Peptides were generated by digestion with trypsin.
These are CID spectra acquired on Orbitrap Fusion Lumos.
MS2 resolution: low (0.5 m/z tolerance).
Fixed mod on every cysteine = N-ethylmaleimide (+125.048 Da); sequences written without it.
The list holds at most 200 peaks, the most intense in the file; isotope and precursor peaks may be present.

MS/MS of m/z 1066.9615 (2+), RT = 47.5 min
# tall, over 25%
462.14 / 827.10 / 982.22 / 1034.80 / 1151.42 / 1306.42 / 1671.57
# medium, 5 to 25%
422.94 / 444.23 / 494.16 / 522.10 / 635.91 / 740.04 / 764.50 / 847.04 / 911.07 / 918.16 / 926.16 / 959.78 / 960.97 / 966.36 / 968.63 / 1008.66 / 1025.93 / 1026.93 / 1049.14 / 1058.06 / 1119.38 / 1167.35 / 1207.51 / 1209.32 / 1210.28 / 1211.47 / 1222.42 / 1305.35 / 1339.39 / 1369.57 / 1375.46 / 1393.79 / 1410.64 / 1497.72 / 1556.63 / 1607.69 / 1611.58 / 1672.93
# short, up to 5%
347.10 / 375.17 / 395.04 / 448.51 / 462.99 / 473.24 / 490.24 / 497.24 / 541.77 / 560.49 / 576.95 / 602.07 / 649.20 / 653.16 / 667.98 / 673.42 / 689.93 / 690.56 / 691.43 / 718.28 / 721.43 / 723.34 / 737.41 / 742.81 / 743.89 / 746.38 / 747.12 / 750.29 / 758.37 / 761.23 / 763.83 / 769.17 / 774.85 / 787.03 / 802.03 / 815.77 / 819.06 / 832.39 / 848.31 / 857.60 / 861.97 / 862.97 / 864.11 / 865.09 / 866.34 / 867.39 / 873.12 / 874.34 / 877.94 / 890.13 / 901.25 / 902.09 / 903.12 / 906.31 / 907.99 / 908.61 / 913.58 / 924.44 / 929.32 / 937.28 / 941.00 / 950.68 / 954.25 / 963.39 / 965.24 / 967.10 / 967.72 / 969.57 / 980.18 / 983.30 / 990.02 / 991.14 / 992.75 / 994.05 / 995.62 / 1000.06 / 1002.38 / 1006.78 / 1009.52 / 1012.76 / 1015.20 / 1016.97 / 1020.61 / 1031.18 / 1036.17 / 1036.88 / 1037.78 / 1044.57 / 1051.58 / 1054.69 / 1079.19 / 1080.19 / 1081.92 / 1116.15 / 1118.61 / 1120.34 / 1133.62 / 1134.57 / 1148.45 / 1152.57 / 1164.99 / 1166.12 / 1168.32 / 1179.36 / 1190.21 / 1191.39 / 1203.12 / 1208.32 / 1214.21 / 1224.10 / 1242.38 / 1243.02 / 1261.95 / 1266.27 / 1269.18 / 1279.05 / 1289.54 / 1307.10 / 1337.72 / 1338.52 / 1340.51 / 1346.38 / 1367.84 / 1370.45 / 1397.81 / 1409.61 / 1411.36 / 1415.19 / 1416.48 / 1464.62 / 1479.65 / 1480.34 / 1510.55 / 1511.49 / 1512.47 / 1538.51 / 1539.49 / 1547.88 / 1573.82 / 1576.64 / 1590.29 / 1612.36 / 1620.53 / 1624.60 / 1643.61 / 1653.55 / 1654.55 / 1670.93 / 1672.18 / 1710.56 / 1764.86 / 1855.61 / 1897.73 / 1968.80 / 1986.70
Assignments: 395.04: a4, 422.94: b4, 444.23: y4-H2O, 462.14: y4, 462.99: y4 13C, 494.16: a5, 522.10: b5, 635.91: b6, 747.12: b7-NH3, 827.10: y7, 911.07: b8, 926.16: y8, 965.24: b9-NH3, 982.22: b9, 983.30: b9 13C, 1079.19: b10, 1080.19: b10 13C, 1151.42: y10, 1152.57: y10 13C, 1207.51: b11, 1208.32: b11 13C, 1222.42: y11, 1306.42: b12, 1369.57: y12, 1370.45: y12 13C, 1375.46: b13-H2O, 1497.72: y13, 1538.51: b14-H2O, 1556.63: b14, 1611.58: y14, 1653.55: b15-H2O, 1671.57: b15, 1710.56: y15, 1855.61: b17, 1986.70: b18
Possible peptides:
1. HN(-17.03)GMVNQM(+15.99)APQVSYDPSMK (prob. 70%)
2. other (prob. 30%)
Measured neutral mass: 2131.908 Da